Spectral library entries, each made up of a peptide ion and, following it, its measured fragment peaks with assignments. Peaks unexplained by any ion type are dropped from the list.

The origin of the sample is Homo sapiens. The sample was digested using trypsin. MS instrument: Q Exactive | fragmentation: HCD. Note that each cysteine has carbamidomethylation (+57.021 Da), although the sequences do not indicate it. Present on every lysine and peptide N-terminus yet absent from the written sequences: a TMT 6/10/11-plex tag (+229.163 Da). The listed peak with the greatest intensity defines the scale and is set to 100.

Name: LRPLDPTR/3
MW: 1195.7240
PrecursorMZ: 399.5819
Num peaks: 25
158.0923 8 y1-NH3
171.1128 4 internal PT-CO
175.1189 44 y1
187.1130 3 y3 2+
199.1077 4 internal PT
230.1701 24 cleaved tag
250.1810 12 b2 2+
259.1393 5 y2-NH3
276.1663 5 y2
290.1941 11 b3-NH3 2+
315.2597 6 a1
326.1704 7 internal PLD
343.2537 14 b1
349.6945 2 y6 2+
355.2091 5 y3-H2O
355.2496 6 b4 2+
356.1926 9 y3-NH3
373.2189 100 y3
412.7628 75 b5 2+
461.2893 6 b6 2+
482.3285 51 b2-NH3
488.2457 7 y4
601.3314 3 y5
698.3849 10 y6
807.4922 3 b5-NH3
Conf.: almost certain

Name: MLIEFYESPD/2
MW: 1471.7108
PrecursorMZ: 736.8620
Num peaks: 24
120.0811 22 Imm-F
136.0759 34 Imm-Y
157.0972 6 internal SP-CO
185.0922 9 internal SP
230.1703 24 cleaved tag
231.0976 100 y2
283.1438 4 internal FY-CO
293.1131 2 internal YE
311.1392 2 internal FY
318.1297 13 y3
333.2157 8 a1
361.2107 29 b1
446.2998 6 a2
474.2950 42 b2
559.3848 5 a3
587.3795 34 b3
688.4266 8 a4
716.4214 77 b4
835.4964 11 a5
863.4904 45 b5
998.5596 8 a6
1026.5519 13 b6
1127.6062 2 a7
1155.5968 7 b7
Conf.: almost certain

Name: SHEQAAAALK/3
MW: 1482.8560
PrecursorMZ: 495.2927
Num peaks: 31
143.0814 4 internal AA
214.1183 4 internal AAA
227.6339 11 b2 2+
230.1700 26 cleaved tag
240.0978 3 internal EQ-H2O
258.1080 3 internal EQ
289.2068 2 a1
292.1551 18 b3 2+
317.2019 9 b1
347.1791 8 b4-H2O 2+
356.1843 100 b4 2+
376.2753 48 y1
382.6977 5 b5-H2O 2+
383.1891 7 b5-NH3 2+
391.7029 48 b5 2+
418.7075 5 b6-NH3 2+
426.2651 9 a2
427.2216 15 b6 2+
436.2490 4 b2-H2O
454.2607 33 b2
462.7393 3 b7 2+
489.3592 34 y2
555.3088 6 a3
560.3965 30 y3
583.3034 31 b3
631.4335 27 y4
683.3651 1 a4
702.4710 13 y5
711.3630 6 b4
773.5097 6 y6
782.3963 5 b5
Conf.: almost certain

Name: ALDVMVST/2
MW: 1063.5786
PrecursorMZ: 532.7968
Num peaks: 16
120.0660 10 y1
159.1131 2 internal VS-CO
187.1080 2 internal VS
189.0874 15 y2-H2O
207.0982 10 y2
230.1706 16 cleaved tag
273.2131 2 a1
301.2077 13 b1
386.2985 1 a2
414.2921 7 b2
529.3196 100 b3
600.3935 8 a4
628.3884 74 b4
731.4330 10 a5
759.4293 39 b5
858.5008 2 b6
Conf.: almost certain

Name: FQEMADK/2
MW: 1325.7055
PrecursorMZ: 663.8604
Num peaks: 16
120.0809 15 Imm-F
230.1700 100 cleaved tag
349.2432 11 a1
376.2755 75 y1
377.2381 17 b1
491.3029 11 y2
505.2968 17 b2
562.3392 6 y3
606.3440 5 a3
634.3401 17 b3
693.3795 11 y4
765.3801 11 b4
822.4221 6 y5
836.4150 4 b5
950.4872 4 y6
951.4420 16 b6
Conf.: almost certain

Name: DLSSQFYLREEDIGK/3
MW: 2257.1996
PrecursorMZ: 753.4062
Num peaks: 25
120.0810 20 Imm-F
136.0758 46 Imm-Y
230.1702 100 cleaved tag
345.1970 40 b1
376.2758 55 y1
433.2974 34 y2
458.2822 15 b2
545.3135 12 b3
546.3812 45 y3
632.3437 10 b4
661.4082 15 y4
670.3638 7 b9 2+
732.4045 10 a5
747.4016 9 p-H2O 3+
760.4031 29 b5
790.4493 10 y5
799.4070 4 b11 2+
856.9209 50 b12 2+
900.9633 8 y13 2+
901.4694 11 y13 2+ iso1
907.4753 23 b6
919.4896 8 y6
957.5112 20 y14 2+
1058.5681 5 y7-NH3
1070.5345 13 b7
Conf.: almost certain